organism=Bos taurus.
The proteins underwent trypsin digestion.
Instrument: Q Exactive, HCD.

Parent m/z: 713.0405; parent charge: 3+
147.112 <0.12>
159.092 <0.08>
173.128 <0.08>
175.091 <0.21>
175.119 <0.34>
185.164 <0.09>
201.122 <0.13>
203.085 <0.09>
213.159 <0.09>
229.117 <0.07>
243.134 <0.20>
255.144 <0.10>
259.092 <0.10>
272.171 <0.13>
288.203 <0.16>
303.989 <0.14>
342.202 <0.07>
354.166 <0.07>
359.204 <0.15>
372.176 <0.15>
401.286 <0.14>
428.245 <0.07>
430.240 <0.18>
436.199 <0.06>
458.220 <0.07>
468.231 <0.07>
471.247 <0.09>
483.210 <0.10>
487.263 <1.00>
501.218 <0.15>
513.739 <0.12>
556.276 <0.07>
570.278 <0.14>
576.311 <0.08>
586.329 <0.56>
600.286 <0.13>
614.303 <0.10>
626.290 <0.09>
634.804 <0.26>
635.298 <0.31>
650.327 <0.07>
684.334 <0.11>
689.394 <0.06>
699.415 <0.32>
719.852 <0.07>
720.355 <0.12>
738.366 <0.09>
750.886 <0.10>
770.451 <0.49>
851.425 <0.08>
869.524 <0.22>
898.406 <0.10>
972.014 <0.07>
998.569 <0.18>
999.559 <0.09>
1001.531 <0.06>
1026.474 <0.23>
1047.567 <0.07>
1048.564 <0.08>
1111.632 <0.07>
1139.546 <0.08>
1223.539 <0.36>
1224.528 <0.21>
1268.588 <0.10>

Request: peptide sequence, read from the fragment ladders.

Precursor record: m/z 713.0405 | charge 3+ | neutral mass 2136.100 Da.

y-ion series, C-terminus onward, starting at 19.018 (water plus a proton):
y1 175.119: +156.101 = R
y2 272.171: +97.052 = P
y3 359.204: +87.033 = S
y4 430.240: +71.036 = A
y5 487.263: +57.023 = G
y6 586.329: +99.066 = V
y7 699.415: +113.086 = L/I
y8 770.451: +71.036 = A
y9 869.524: +99.073 = V
y10 998.569: +129.045 = E
How far from the last y ion to MH+? 1138.54 = an unresolved gap

b ladder, read from the N-terminal end, beginning with a proton (1.007):
b(n) 738.366: +737.359 = an unresolved gap
b(n) 898.406: +160.040 = C(+57.02)
b(n) 1026.474: +128.068 = Q
b(n) 1139.546: +113.072 = L/I
b(n) 1268.588: +129.042 = E

What the steps support is [gap 737.359]C[+57.0215]QLEVALVGASPR; they leave the rest open. I and L are not distinguished.

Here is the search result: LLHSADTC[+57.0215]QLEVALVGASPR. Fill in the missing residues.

737.359 = LLHSADT (calculated 737.371)
Calculated mass 2136.100 Da; observed 2136.100 Da.

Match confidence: 99%
Matched peaks: 175.12 y1; 272.17 y2; 359.20 y3; 430.24 y4; 487.26 y5; 586.33 y6; 699.42 y7; 770.45 y8; 869.52 y9; 998.57 y10; 1111.63 y11; 750.89 y14++; 738.37 b7; 898.41 b8; 1026.47 b9; 513.74 b9++; 1139.55 b10; 570.28 b10++; 1268.59 b11; 634.80 b11++; 684.33 b12++; 719.85 b13++; 255.14 y2-NH3; 720.36 b7-H2O; 626.29 b11-NH3++; 185.16 int. LV-CO; 201.12 int. EV-CO; 213.16 int. LV; 229.12 int. EV; 243.13 int. LE; 342.20 int. LEV